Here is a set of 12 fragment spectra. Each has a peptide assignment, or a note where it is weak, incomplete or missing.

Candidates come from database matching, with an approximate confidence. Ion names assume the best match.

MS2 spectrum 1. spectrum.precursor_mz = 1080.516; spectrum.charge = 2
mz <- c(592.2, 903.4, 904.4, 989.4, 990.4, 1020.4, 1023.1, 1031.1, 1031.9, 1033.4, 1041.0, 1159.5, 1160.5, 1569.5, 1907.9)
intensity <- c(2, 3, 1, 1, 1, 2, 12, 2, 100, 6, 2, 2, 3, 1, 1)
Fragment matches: y10 (989.4), y12 +GL (1159.5), b3 +(+304.21)-ASE (592.2), b7-98 (903.4), precursor-98(2+) (1031.9), b7-98 isotope (904.4)
Interpretation: (+304.21)-ASEGQGS(+79.97)GLGGQLSEVSGR
Certainty: 0.45
Alternatives: (+304.21)-AS(+79.97)EGQGSGLGGQLSEVSGR - 0.10
The doubt is over which residue is modified.

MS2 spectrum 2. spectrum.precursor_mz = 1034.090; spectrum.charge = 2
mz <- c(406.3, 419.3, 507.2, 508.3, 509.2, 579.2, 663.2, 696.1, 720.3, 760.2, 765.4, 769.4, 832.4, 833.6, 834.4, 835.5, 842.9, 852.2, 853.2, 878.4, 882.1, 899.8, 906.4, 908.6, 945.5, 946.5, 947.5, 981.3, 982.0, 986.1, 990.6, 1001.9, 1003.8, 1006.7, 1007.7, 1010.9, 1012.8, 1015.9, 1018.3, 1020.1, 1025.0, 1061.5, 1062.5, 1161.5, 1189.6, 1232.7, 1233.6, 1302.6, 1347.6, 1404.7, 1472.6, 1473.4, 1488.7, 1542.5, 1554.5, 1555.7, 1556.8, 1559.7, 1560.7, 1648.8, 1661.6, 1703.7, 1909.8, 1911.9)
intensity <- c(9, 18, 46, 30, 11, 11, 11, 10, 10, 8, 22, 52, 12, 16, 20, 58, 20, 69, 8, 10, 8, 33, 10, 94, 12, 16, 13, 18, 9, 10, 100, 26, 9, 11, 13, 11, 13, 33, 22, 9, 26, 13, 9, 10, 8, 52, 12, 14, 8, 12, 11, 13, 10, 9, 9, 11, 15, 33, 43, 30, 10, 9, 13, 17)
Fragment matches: y2 +GK(+304.21) (508.3), y3 +A (579.2), y5 +GE (765.4), y6 +L (878.4), y10 (1232.7), y12 +GN(+0.98) (1404.7), y14 +PF (1648.8), b1 +(+304.21)-N (419.3), b3 +PF (663.2), b4 +G (720.3), b5 +N(+0.98) (835.5), b6 +A (906.4), b9 +GLL (1189.6), b10 +L (1302.6), b12 +GE (1488.7), b13 +A (1559.7), b7-18 (945.5), b7-17 (946.5), precursor-18(2+) (1025.0), y2 isotope (509.2), b7-17 isotope (947.5), y10 isotope (1233.6)
Interpretation: (+304.21)-NPFGN(+0.98)AGLLLGEAGK(+304.21)
Certainty: 0.98

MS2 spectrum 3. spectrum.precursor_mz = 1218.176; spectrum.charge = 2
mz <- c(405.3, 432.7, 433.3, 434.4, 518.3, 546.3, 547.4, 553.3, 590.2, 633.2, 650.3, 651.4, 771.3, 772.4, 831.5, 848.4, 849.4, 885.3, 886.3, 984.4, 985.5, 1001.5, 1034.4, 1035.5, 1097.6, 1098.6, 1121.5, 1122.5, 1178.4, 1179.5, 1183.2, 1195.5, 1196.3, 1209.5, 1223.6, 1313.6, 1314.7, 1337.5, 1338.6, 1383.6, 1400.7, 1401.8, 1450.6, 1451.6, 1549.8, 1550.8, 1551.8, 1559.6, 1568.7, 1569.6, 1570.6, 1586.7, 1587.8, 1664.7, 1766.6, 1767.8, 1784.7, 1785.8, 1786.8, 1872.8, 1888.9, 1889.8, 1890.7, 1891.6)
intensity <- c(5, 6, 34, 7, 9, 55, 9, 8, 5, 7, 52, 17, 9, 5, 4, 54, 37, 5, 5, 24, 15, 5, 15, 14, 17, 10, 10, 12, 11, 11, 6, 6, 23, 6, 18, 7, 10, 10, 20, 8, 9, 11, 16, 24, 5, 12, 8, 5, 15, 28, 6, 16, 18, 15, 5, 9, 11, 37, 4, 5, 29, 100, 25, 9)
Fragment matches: y5 (553.3), y6 +P (650.3), y8 +PT (848.4), y9 +W (1034.4), y10 +S (1121.5), y13 +LDT (1450.6), y14 +V (1549.8), y17 +PQN (1888.9), y18(2+) +L (1001.5), b1 +(+304.21)-Q (433.3), b2 +L (546.3), b4 +PQ (771.3), b5 +N (885.3), b6 +V (984.4), b7 +L (1097.6), b9 +DT (1313.6), b10 +S (1400.7), b11 +W (1586.7), y6-17 (633.2), y8-17 (831.5), b8-17 (1195.5), b10-17 (1383.6), b13-17 (1767.8), a1 (405.3), a2 (518.3), b1 isotope (434.4), b2 isotope (547.4), y6 isotope (651.4), b4 isotope (772.4), y8 isotope (849.4), b6 isotope (985.5), b7 isotope (1098.6), b11 isotope (1587.8)
Interpretation: (+304.21)-QLPQNVLDTSWPTPPPALR picked at isotope +1
Certainty: 0.98

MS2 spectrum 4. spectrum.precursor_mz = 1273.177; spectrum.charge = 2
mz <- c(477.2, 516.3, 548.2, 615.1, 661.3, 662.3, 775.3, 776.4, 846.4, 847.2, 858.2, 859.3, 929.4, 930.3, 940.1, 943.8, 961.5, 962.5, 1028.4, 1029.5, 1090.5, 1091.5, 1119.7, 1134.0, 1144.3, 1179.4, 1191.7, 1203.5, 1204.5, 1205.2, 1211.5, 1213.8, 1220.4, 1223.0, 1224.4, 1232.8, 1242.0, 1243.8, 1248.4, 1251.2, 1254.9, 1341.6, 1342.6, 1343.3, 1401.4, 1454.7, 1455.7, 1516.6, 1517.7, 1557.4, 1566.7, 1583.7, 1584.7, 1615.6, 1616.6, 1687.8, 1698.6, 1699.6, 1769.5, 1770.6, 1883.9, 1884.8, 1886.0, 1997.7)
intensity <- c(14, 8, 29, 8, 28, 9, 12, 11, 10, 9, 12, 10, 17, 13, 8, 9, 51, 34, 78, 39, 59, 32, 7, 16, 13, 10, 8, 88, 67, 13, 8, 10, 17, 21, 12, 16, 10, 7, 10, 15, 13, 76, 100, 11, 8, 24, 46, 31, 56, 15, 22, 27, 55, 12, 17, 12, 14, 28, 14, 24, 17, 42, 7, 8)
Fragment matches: y4 (516.3), y5 +V (615.1), y8 +GGE (858.2), y9 +A (929.4), y10 +V (1028.4), y13 +PTD (1341.6), y14 +L (1454.7), y15 +E (1583.7), y16 +D (1698.6), y18 +NA (1883.9), b2 +(+304.21)-TA (477.2), b3 +A (548.2), b4 +I (661.3), b5 +N (775.3), b6 +A (846.4), b7 +D (961.5), b8 +E (1090.5), b9 +L (1203.5), b12 +PTD (1516.6), b13 +V (1615.6), y15-17 (1566.7), b4 isotope (662.3), b7 isotope (962.5), y10 isotope (1029.5), b8 isotope (1091.5), b9 isotope (1204.5)
Interpretation: (+304.21)-TAAINADELPTDVAGGEVLLDR picked at isotope +1
Certainty: 0.99

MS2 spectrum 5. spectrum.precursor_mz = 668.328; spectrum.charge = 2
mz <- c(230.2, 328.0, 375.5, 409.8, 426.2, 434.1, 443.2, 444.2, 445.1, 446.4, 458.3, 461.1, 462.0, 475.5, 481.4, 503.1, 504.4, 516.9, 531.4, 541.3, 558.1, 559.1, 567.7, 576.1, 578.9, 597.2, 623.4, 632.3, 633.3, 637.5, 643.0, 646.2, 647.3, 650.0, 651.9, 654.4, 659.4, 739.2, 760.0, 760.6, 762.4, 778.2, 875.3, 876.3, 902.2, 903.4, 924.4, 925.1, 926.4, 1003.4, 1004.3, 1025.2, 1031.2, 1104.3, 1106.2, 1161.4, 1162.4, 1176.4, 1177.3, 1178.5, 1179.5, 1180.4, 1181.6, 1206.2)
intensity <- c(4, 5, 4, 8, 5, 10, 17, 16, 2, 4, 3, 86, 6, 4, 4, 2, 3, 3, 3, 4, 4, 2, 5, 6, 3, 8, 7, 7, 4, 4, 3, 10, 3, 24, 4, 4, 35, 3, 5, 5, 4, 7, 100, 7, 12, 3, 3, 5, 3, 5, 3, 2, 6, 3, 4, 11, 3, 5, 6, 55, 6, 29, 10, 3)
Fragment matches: y4 (461.1), y5 +N(+0.98) (576.1), y6 +Y (739.2), y7 +Y (902.2), b1 +(+304.21)-E (434.1), b2 +Y (597.2), b4 +YN(+0.98) (875.3), b5 +Q (1003.4), b7 +TG (1161.4), y5-18 (558.1), precursor-18(2+) (659.4), y4 isotope (462.0), b4 isotope (876.3), y7 isotope (903.4), b5 isotope (1004.3), b7 isotope (1162.4)
Interpretation: (+304.21)-EYYN(+0.98)QTGR
Certainty: 0.99

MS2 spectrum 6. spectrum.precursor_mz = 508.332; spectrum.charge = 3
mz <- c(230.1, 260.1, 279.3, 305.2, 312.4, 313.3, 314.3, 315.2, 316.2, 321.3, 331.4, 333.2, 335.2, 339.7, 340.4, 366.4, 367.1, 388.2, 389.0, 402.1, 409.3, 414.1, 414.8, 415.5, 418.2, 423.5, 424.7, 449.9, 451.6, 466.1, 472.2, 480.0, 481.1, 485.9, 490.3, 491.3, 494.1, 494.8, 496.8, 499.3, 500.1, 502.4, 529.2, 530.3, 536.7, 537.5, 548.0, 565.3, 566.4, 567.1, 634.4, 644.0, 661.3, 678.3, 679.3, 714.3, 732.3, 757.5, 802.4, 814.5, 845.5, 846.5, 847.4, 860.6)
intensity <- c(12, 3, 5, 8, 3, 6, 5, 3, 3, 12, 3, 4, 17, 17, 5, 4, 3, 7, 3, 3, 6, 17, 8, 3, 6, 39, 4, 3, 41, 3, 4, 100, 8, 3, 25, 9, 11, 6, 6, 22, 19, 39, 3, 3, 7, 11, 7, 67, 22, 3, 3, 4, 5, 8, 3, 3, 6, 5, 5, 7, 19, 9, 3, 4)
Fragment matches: y1 +K(+304.21) (451.6), b6(2+) (480.0), b3(2+) or y3(2+) (339.7), y5(2+) or b5(2+) (423.5), b5 or y5 (845.5), precursor-18(3+) (502.4)
Interpretation: (+304.21)-SREAPILK(+304.21) picked at isotope +1
Certainty: 0.30

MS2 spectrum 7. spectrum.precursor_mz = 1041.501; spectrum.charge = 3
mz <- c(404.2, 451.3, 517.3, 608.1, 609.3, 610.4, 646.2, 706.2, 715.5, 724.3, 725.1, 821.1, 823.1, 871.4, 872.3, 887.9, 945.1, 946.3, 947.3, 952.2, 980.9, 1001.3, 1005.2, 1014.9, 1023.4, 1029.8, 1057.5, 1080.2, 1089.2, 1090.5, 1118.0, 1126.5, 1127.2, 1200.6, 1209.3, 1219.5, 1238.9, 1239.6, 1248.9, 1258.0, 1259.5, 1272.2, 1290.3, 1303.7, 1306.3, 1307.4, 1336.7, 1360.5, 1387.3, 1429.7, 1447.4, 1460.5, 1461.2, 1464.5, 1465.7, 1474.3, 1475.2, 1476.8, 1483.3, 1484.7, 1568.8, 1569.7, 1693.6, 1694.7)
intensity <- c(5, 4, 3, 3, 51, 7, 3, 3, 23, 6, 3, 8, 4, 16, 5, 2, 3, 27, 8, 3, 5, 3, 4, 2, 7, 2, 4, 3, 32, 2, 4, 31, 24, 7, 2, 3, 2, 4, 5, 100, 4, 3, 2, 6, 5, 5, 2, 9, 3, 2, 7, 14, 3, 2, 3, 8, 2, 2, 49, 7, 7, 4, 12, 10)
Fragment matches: y1 +K(+304.21) (451.3), y3 +GT (609.3), y4 +N(+0.98) (724.3), y5 +F (871.4), y7 +AD (1057.5), y10 +TRD (1429.7), y10(2+) (715.5), y13(2+) +ETD (887.9), y17(2+) (1089.2), y20(2+) +NAD (1238.9), y22(2+) +IE (1360.5), b1 +(+304.21)-V (404.2), b2 +I (517.3), b3 +E (646.2), b6 +NAD (946.3), b8 +GS (1090.5), b9 +E (1219.5), b13 (1693.6), b18(2+) (1126.5), b20(2+) +FN(+0.98) (1258.0), b22(2+) +GT (1336.7), y4-18 (706.2), b11-17 (1460.5), y3 isotope (610.4), y4 isotope (725.1), y5 isotope (872.3), b6 isotope (947.3), b13 isotope (1694.7)
Interpretation: (+304.21)-VIENADGSEEETDTRDADFN(+0.98)GTK(+304.21)
Certainty: 0.98

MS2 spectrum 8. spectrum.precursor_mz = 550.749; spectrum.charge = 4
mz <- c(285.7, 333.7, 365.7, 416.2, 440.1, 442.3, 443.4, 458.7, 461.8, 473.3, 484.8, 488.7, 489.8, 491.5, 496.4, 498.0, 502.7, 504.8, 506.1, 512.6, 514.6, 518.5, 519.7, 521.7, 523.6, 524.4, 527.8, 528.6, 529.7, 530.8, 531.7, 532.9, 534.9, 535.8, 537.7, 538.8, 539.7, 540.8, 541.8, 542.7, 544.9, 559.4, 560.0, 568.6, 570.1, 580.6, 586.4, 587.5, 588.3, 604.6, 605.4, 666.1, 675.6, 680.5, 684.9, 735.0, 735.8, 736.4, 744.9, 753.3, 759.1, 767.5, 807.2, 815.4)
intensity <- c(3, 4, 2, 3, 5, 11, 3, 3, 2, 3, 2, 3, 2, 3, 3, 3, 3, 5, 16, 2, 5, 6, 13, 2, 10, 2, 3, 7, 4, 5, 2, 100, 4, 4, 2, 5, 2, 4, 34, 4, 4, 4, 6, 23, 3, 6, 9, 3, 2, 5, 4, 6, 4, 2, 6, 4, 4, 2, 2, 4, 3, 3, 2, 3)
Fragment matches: y4 (440.1), y10(2+) (532.9), b1 +(+304.21)-H (442.3), b7(2+) (568.6), y10-18(2+) (523.6), b1 isotope (443.4)
Interpretation: (+304.21)-HQC(+57.02)TC(+57.02)GSSSSHPEHAGR picked at isotope +1
Certainty: 0.98

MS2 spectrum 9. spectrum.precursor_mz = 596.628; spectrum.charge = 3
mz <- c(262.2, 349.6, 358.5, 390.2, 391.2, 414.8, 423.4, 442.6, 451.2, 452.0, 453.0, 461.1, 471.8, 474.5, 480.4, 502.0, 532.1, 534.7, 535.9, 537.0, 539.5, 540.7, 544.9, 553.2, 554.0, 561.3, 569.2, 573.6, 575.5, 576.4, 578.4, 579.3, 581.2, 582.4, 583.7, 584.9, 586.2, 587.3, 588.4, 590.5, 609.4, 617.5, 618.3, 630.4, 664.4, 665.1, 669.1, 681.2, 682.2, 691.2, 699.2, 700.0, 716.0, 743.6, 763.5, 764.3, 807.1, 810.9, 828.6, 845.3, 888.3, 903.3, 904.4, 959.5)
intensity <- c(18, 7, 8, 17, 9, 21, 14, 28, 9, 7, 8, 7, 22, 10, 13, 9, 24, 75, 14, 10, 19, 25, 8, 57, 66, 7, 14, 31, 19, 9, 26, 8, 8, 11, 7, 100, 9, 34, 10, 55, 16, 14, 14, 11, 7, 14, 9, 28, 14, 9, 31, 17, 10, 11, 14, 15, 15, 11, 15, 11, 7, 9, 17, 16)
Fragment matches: y2 +SR (262.2), y3 +Q (390.2), y4 +Y (553.2), y5 +Q (681.2), y6(2+) +F (414.8), y7(2+) +N (471.8), b2 +(+304.21)-YT (569.2), b4 +FE (845.3), b5 +N (959.5), b5(2+) (480.4), b6(2+) +F (554.0), b8(2+) +QY (699.2), b9(2+) +Q (763.5), b10(2+) +S (807.1), y5-17 (664.4), precursor-18(3+) (590.5), y5 isotope (682.2)
Interpretation: (+304.21)-YTFENFQYQSR picked at isotope +1
Certainty: 0.99

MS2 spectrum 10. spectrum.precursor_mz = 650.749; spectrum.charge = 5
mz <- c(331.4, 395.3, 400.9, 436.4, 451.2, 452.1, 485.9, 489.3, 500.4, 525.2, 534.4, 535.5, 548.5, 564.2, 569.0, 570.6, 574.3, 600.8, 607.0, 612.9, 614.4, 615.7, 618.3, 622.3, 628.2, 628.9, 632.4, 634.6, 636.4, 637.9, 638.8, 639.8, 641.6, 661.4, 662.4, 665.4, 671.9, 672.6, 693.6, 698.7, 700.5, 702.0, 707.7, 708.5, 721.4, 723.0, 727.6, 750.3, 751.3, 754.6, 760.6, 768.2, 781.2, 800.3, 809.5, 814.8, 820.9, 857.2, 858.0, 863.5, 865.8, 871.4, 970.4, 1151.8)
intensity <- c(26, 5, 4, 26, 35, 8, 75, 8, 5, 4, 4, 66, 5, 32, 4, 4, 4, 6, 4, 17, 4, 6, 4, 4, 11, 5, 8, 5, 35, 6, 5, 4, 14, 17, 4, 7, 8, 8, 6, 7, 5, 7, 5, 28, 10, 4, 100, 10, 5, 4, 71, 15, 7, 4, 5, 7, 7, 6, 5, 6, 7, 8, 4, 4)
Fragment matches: y1 +K(+304.21) (451.2), y2 +I (564.2), y3 +P (661.4), y3(2+) (331.4), y13(3+) (612.9), y14(3+) +A (636.4), y16(3+) +ES (708.5), y17(3+) +G (727.6), y18(3+) +V (760.6), b2 +(+304.21)-LA (489.3), b5 +PVD (800.3), b6 +A (871.4), b6(2+) (436.4), b7 +V (970.4), b7(2+) (485.9), b8(2+) +V (535.5), b10(2+) +GE (628.2), b11(2+) +S (671.9), y1 isotope (452.1), y3 isotope (662.4)
Interpretation: (+304.21)-LAPVDAVVGESADFEC(+57.02)HVTGTQPIK(+304.21) picked at isotope +1
Certainty: 0.99

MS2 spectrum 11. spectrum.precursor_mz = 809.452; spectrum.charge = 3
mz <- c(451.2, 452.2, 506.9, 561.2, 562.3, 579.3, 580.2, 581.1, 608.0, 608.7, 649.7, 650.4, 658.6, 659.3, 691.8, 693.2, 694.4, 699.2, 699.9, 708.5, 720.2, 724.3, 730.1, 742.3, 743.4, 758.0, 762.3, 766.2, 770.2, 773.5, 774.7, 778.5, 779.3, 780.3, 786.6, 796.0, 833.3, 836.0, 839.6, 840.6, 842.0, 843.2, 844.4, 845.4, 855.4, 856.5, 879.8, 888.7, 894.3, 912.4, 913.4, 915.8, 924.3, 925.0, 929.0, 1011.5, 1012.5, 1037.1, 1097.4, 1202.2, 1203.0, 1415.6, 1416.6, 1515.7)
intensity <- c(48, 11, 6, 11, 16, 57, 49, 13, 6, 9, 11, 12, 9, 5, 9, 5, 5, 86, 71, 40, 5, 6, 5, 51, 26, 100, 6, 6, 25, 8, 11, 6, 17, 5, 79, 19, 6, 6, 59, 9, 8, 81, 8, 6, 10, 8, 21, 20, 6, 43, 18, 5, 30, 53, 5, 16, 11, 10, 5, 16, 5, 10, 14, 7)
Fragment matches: y1 +K(+304.21) (451.2), y2 +Q (579.3), y3 +Y (742.3), y4 +L (855.4), y5 +G (912.4), y6 +V (1011.5), b3 +(+304.21)-NK(+100.02)D (762.3), b7(2+) (608.7), b8(2+) +T (658.6), b9 +V (1415.6), b9(2+) (708.5), b10(2+) +V (758.0), b11(2+) +G (786.6), b12(2+) +L (843.2), b13(2+) +Y (925.0), y2-17 (562.3), y3-18 (724.3), b8-18(2+) (649.7), b9-18(2+) (699.2), y1 isotope (452.2), y3 isotope (743.4), y5 isotope (913.4), y6 isotope (1012.5)
Interpretation: (+304.21)-NK(+100.02)DPLNETVVGLYQK(+304.21)
Certainty: 0.85

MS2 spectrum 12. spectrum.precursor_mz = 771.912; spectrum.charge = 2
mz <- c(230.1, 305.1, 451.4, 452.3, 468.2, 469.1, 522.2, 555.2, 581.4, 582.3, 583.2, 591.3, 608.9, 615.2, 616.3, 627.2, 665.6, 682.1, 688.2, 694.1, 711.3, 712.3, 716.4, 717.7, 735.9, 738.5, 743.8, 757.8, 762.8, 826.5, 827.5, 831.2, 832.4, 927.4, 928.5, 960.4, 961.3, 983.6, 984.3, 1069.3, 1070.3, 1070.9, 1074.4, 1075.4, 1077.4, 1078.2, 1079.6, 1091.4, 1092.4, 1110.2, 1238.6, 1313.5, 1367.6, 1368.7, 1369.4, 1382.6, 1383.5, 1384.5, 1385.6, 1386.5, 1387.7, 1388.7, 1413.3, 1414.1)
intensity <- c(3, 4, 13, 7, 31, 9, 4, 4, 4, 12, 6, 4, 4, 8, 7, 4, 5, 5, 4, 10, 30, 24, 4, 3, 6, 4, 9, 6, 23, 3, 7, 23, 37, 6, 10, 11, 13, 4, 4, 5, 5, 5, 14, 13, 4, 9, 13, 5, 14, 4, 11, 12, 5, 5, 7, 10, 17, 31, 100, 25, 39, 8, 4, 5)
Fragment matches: y1 +K(+304.21) (451.4), y2 +M (582.3), y3 +E (711.3), y5 +TD (927.4), y6 +F (1074.4), b1 +(+304.21)-Y (468.2), b2 +F (615.2), b3 +T (716.4), b5 +DE (960.4), b6 +M (1091.4), b1 isotope (469.1), y2 isotope (583.2)
Interpretation: (+304.21)-YFTDEMK(+304.21) picked at isotope +1
Certainty: 0.99

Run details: The sample was sourced from Homo sapiens. The study asks how extracellular matrix remodelling in heart failure changes the RNA-binding protein hnRNPC, its localisation to the sarcomeric Z-disk, and alternative splicing. The proteomics part uses hnRNPC immunoprecipitation and TMT-labelled quantitative proteomics. Enzyme: trypsin. Spectra were acquired by CID fragmentation; the instrument was Orbitrap Fusion Lumos. Fragment tolerance: 0.5 m/z.